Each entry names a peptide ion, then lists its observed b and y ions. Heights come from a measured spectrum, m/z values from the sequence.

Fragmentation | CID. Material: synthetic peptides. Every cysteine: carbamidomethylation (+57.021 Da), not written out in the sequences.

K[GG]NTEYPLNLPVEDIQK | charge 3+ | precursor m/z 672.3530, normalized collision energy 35
  m/z=388.2554 | i=10 | id=y3
  m/z=414.7267 | i=509 | id=y7++
  m/z=424.2009 | i=40 | id=b6++
  m/z=458.2358 | i=20 | id=b3
  m/z=471.2687 | i=80 | id=y8++
  m/z=480.7429 | i=30 | id=b7++
  m/z=503.2824 | i=30 | id=y4
  m/z=528.2902 | i=60 | id=y9++
  m/z=537.7643 | i=120 | id=b8++
  m/z=584.8323 | i=10 | id=y10++
  m/z=587.2784 | i=50 | id=b4
  m/z=594.3064 | i=899 | id=b9++
  m/z=632.3250 | i=50 | id=y5
  m/z=633.3586 | i=160 | id=y11++
  m/z=642.8328 | i=40 | id=b10++
  m/z=692.3670 | i=10 | id=b11++
  m/z=714.8903 | i=30 | id=y12++
  m/z=731.3934 | i=60 | id=y6
  m/z=750.3417 | i=120 | id=b5
  m/z=756.8883 | i=20 | id=b12++
  m/z=814.4017 | i=20 | id=b13++
  m/z=828.4462 | i=999 | id=y7
  m/z=829.9354 | i=90 | id=y14++
  m/z=870.9438 | i=20 | id=b14++
  m/z=886.9569 | i=20 | id=y15++
  m/z=934.9731 | i=70 | id=b15++
  m/z=941.5302 | i=50 | id=y8
  m/z=960.4785 | i=60 | id=b7
  m/z=1055.5731 | i=60 | id=y9
  m/z=1074.5215 | i=40 | id=b8
  m/z=1187.6055 | i=110 | id=b9

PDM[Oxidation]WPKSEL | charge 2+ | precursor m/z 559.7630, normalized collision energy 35
  m/z=213.0870 | i=180 | id=b2
  m/z=238.6394 | i=14 | id=y4++
  m/z=261.1445 | i=55 | id=y2
  m/z=348.1765 | i=97 | id=y3
  m/z=360.1224 | i=375 | id=b3
  m/z=386.1783 | i=28 | id=b6++
  m/z=429.6944 | i=319 | id=b7++
  m/z=453.7231 | i=97 | id=y7++
  m/z=476.2715 | i=166 | id=y4
  m/z=494.2157 | i=958 | id=b8++
  m/z=511.2366 | i=55 | id=y8++
  m/z=546.2017 | i=833 | id=b4
  m/z=573.3243 | i=999 | id=y5
  m/z=643.2545 | i=153 | id=b5
  m/z=759.4036 | i=416 | id=y6
  m/z=771.3494 | i=291 | id=b6
  m/z=858.3815 | i=97 | id=b7
  m/z=906.4390 | i=264 | id=y7
  m/z=987.4241 | i=166 | id=b8
  m/z=1021.4659 | i=125 | id=y8

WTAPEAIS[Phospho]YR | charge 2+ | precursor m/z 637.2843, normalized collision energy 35
  m/z=288.1343 | i=210 | id=b2
  m/z=338.1823 | i=120 | id=y2
  m/z=359.1714 | i=110 | id=b3
  m/z=409.6758 | i=140 | id=y6++
  m/z=456.2242 | i=30 | id=b4
  m/z=458.2022 | i=140 | id=y7++
  m/z=493.7208 | i=300 | id=y8++
  m/z=505.1806 | i=290 | id=y3
  m/z=544.2446 | i=350 | id=y9++
  m/z=585.2667 | i=60 | id=b5
  m/z=618.2647 | i=170 | id=y4
  m/z=656.3038 | i=40 | id=b6
  m/z=689.3018 | i=90 | id=y5
  m/z=769.3879 | i=100 | id=b7
  m/z=818.3444 | i=150 | id=y6
  m/z=915.3972 | i=999 | id=y7
  m/z=936.3863 | i=10 | id=b8
  m/z=986.4343 | i=539 | id=y8
  m/z=1087.4819 | i=60 | id=y9
  m/z=1099.4496 | i=10 | id=b9

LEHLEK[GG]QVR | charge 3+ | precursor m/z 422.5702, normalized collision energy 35
  m/z=175.1190 | i=120 | id=y1
  m/z=243.1339 | i=140 | id=b2
  m/z=274.1874 | i=170 | id=y2
  m/z=311.6634 | i=40 | id=b5++
  m/z=322.6956 | i=230 | id=y4++
  m/z=380.1928 | i=100 | id=b3
  m/z=387.2169 | i=60 | id=y5++
  m/z=402.2459 | i=360 | id=y3
  m/z=432.7323 | i=120 | id=b6++
  m/z=443.7589 | i=130 | id=y6++
  m/z=493.2769 | i=70 | id=b4
  m/z=496.7616 | i=70 | id=b7++
  m/z=512.2883 | i=779 | id=y7++
  m/z=546.2958 | i=130 | id=b8++
  m/z=576.8096 | i=999 | id=y8++
  m/z=622.3195 | i=120 | id=b5
  m/z=644.3839 | i=40 | id=y4
  m/z=773.4265 | i=10 | id=y5

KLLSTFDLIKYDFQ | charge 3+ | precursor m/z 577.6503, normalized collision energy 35
  m/z=242.1863 | i=10 | id=b2
  m/z=294.1448 | i=50 | id=y2
  m/z=355.2704 | i=20 | id=b3
  m/z=403.2263 | i=20 | id=b7++
  m/z=407.2107 | i=60 | id=y6++
  m/z=409.1718 | i=20 | id=y3
  m/z=442.3024 | i=40 | id=b4
  m/z=459.7684 | i=90 | id=b8++
  m/z=463.7527 | i=30 | id=y7++
  m/z=516.3104 | i=50 | id=b9++
  m/z=521.2662 | i=30 | id=y8++
  m/z=543.3501 | i=40 | id=b5
  m/z=594.8004 | i=10 | id=y9++
  m/z=645.3243 | i=20 | id=y10++
  m/z=661.8896 | i=40 | id=b11++
  m/z=688.8403 | i=80 | id=y11++
  m/z=690.4185 | i=40 | id=b6
  m/z=700.3301 | i=210 | id=y5
  m/z=719.4030 | i=200 | id=b12++
  m/z=745.3823 | i=30 | id=y12++
  m/z=792.9373 | i=999 | id=b13++
  m/z=801.9243 | i=80 | id=y13++
  m/z=805.4454 | i=110 | id=b7
  m/z=813.4141 | i=140 | id=y6
  m/z=918.5295 | i=130 | id=b8
  m/z=926.4982 | i=20 | id=y7
  m/z=1031.6135 | i=110 | id=b9

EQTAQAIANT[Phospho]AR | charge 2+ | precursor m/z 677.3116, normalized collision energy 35
  m/z=246.1561 | i=50 | id=y2
  m/z=258.1085 | i=20 | id=b2
  m/z=427.1701 | i=80 | id=y3
  m/z=430.1932 | i=20 | id=b4
  m/z=462.7186 | i=10 | id=y8++
  m/z=498.2371 | i=10 | id=y9++
  m/z=541.2130 | i=200 | id=y4
  m/z=548.7610 | i=70 | id=y10++
  m/z=558.2518 | i=30 | id=b5
  m/z=612.2501 | i=999 | id=y5
  m/z=629.2889 | i=150 | id=b6
  m/z=725.3342 | i=400 | id=y6
  m/z=742.3730 | i=110 | id=b7
  m/z=796.3713 | i=340 | id=y7
  m/z=813.4101 | i=40 | id=b8
  m/z=924.4299 | i=100 | id=y8
  m/z=927.4531 | i=20 | id=b9
  m/z=995.4670 | i=50 | id=y9
  m/z=1096.5146 | i=90 | id=y10
  m/z=1108.4670 | i=10 | id=b10
  m/z=1179.5042 | i=30 | id=b11

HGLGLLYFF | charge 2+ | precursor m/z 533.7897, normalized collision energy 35
  m/z=166.0863 | i=180 | id=y1
  m/z=313.1547 | i=689 | id=y2
  m/z=377.7159 | i=150 | id=b7++
  m/z=451.2502 | i=779 | id=b8++
  m/z=476.2180 | i=230 | id=y3
  m/z=478.2773 | i=120 | id=b5
  m/z=589.3021 | i=90 | id=y4
  m/z=591.3613 | i=330 | id=b6
  m/z=754.4246 | i=999 | id=b7
  m/z=901.4930 | i=659 | id=b8

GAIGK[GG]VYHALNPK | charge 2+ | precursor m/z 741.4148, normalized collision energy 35
  m/z=242.1499 | i=20 | id=b3
  m/z=244.1656 | i=320 | id=y2
  m/z=299.1714 | i=40 | id=b4
  m/z=340.1979 | i=30 | id=y6++
  m/z=358.2085 | i=220 | id=y3
  m/z=402.2242 | i=20 | id=b7++
  m/z=421.7296 | i=30 | id=y7++
  m/z=470.7536 | i=30 | id=b8++
  m/z=471.2926 | i=100 | id=y4
  m/z=506.2722 | i=60 | id=b9++
  m/z=541.3093 | i=230 | id=b5
  m/z=542.3297 | i=430 | id=y5
  m/z=562.8142 | i=100 | id=b10++
  m/z=592.3328 | i=190 | id=y9++
  m/z=619.8356 | i=190 | id=b11++
  m/z=620.8435 | i=999 | id=y10++
  m/z=640.3777 | i=430 | id=b6
  m/z=668.3621 | i=180 | id=b12++
  m/z=677.3855 | i=769 | id=y11++
  m/z=679.3886 | i=539 | id=y6
  m/z=712.9041 | i=430 | id=y12++
  m/z=803.4410 | i=260 | id=b7
  m/z=842.4519 | i=759 | id=y7
  m/z=940.4999 | i=380 | id=b8
  m/z=941.5203 | i=739 | id=y8
  m/z=1011.5370 | i=130 | id=b9
  m/z=1124.6211 | i=430 | id=b10
  m/z=1183.6582 | i=40 | id=y9
  m/z=1238.6641 | i=899 | id=b11
  m/z=1240.6797 | i=190 | id=y10
  m/z=1335.7168 | i=50 | id=b12
  m/z=1353.7638 | i=60 | id=y11